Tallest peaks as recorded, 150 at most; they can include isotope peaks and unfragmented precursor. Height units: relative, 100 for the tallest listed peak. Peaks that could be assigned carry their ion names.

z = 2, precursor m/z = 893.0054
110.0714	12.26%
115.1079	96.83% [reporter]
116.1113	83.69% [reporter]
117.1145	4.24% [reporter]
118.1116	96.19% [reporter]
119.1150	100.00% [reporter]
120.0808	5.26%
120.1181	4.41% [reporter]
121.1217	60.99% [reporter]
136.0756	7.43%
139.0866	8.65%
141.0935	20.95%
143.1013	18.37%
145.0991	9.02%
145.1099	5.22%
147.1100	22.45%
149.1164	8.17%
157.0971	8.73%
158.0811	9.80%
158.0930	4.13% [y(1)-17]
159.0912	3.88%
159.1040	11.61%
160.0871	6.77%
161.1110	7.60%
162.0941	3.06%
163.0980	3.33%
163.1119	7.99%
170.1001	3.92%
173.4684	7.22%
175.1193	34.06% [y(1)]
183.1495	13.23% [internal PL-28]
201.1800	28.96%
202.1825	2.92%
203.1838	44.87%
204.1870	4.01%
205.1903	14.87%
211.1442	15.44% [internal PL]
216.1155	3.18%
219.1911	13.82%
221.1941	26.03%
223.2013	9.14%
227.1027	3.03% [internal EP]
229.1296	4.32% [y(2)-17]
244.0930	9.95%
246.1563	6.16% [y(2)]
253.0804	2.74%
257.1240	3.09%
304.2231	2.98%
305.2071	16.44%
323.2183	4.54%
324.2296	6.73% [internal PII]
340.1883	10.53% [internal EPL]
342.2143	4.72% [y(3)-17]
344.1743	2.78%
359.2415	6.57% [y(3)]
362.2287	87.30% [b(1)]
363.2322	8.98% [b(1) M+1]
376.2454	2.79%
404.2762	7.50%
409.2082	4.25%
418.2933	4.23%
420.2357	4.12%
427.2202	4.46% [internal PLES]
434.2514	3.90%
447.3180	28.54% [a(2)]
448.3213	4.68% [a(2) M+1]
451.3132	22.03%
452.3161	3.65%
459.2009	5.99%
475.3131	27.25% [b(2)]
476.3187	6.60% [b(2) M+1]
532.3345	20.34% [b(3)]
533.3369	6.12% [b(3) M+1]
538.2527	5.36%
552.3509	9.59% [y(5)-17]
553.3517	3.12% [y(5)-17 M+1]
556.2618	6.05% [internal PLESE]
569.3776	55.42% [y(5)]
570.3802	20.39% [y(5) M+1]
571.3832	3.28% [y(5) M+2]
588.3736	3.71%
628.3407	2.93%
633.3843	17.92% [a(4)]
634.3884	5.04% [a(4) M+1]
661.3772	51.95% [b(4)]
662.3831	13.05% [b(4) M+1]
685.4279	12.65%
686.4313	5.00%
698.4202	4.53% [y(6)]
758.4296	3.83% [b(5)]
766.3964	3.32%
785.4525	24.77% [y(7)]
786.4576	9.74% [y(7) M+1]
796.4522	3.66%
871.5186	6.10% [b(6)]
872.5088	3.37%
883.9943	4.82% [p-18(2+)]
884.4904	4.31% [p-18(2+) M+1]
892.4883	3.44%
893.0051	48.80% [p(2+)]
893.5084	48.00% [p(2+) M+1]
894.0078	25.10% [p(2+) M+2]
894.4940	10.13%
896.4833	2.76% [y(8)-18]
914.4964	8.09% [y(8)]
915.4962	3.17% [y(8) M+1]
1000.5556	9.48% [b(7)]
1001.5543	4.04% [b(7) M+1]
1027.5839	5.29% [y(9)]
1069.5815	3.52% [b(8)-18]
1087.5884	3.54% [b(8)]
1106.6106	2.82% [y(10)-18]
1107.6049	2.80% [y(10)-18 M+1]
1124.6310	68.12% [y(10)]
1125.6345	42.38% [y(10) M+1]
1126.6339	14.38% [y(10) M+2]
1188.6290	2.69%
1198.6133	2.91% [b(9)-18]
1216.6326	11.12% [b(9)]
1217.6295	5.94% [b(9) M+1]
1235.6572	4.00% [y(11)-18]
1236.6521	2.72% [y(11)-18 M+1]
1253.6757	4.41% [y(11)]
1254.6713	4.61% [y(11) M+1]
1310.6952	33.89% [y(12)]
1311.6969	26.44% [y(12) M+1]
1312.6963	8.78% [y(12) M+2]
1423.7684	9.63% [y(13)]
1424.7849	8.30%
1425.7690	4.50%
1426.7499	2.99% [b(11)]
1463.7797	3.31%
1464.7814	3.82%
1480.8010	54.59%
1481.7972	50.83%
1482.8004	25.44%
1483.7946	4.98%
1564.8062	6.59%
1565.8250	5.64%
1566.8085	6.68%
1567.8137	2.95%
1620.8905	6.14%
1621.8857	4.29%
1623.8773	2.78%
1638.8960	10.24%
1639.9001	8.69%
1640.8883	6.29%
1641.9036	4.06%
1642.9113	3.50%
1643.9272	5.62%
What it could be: {"(itraq8)-GIGEPLESEPIIAR": 0.99}
Mods: an iTRAQ 8-plex tag on the N-terminus
Calculated monoisotopic mass: 1783.9987 Da
Mass error: -1.4 ppm
Share of listed intensity explained: 66%
Peptide ends: one end was not made by the enzyme
Order not shown by the fragments: P10-I11

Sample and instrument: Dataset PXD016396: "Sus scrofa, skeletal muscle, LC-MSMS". Origin (species): Sus scrofa domesticus. Sample details: run type: fraction series; strain: Duroc x Landrace x Large White crossbred; material: longissimus dorsi skeletal muscle; multiplexed diets: control (1.31% lysine), lysine deficiency (0.83% lysine), lysine rescue, pooled reference; fraction: 10. Digest: trypsin. Setup: Orbitrap Fusion, HCD.